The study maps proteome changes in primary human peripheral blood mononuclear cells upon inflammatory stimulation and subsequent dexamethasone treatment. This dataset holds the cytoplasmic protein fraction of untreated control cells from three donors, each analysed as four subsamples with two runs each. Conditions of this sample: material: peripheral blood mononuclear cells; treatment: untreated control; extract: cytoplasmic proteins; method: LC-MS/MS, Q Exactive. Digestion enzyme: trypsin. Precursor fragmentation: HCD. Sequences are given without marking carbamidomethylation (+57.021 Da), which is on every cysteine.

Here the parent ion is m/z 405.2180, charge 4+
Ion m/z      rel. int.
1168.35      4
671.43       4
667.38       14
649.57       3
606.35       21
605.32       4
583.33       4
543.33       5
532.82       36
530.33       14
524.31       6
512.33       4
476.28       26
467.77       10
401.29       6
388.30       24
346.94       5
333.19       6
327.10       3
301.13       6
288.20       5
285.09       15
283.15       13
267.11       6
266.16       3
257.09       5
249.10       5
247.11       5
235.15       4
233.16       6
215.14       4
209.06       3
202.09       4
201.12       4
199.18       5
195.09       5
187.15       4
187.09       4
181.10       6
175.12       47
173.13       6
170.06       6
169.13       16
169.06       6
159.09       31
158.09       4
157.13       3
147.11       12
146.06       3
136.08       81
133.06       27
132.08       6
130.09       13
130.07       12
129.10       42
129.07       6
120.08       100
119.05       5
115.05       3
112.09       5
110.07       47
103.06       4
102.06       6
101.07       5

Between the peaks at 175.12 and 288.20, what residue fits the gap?
Subtraction gives 113.08, which matches the residue mass of leucine or isoleucine (L/I) (113.08).

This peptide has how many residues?
Length: 12 residues.

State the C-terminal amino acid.
Arginine, written R.

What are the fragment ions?
y(1) at 175.12, y(2) at 288.20, y(3) at 401.29, y(4) at 530.33, y(5) at 667.38, y(7)^2+ at 476.28, y(8)^2+ at 532.82, y(9)^2+ at 606.35, y(1)-17 at 158.09, y(4)-18 at 512.33, y(7)-17^2+ at 467.77, y(8)-17^2+ at 524.31, int. HE-18 at 249.10, int. HE at 267.11, imm Q at 101.07, imm E at 102.06, imm H at 110.07, imm R-17 at 112.09, imm F at 120.08, imm Y at 136.08

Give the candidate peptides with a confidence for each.
DQYFLQRHELLR (99%)

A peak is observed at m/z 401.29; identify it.
m/z 401.29 = y(3); the last 3 residues (LLR), charge 1+.

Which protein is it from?
Serine/threonine-protein kinase 10 (STK10, O94804), residues 764 to 775.

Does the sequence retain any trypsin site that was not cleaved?
n = 1; after R7.